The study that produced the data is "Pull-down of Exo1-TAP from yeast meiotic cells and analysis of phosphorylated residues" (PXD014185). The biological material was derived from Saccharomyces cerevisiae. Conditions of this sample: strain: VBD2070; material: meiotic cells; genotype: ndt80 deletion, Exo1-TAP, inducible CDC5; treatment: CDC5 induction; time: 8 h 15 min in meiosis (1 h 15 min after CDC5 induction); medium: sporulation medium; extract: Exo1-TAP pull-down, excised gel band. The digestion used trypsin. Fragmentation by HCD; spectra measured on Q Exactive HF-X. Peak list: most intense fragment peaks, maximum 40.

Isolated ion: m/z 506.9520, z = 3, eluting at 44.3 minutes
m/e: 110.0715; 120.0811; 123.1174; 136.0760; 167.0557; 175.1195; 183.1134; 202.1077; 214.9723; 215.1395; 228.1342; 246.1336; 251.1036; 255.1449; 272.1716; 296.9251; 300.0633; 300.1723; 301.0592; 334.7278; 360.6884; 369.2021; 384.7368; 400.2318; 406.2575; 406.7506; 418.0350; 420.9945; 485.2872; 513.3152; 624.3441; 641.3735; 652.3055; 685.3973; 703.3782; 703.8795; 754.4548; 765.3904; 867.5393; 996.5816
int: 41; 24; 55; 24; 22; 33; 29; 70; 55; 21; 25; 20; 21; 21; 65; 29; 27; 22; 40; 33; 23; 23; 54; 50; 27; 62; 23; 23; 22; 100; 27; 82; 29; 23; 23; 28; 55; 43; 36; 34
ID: LNTGHEILQIQPR
Certainty: secure, 99%
Also possible: none found
PTMs: none | Elemental formula: C66H111N21O20 | Theoretical neutral mass: 1517.8314 Da | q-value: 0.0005 | Precursor neutral mass: 1517.834 Da | Order not shown by the fragments: T3-H5
Explained peaks: 110.0715: immonium H | 175.1195: y1 | 228.1342: b2 | 255.1449: y2-17 | 272.1716: y2 | 400.2318: y3 | 513.3152: y4 | 624.3441: b11^2 | 641.3735: y5 | 652.3055: b6 | 703.3782: y12^2 | 703.8795: y12^2 isotope | 754.4548: y6 | 765.3904: b7 | 867.5393: y7 | 996.5816: y8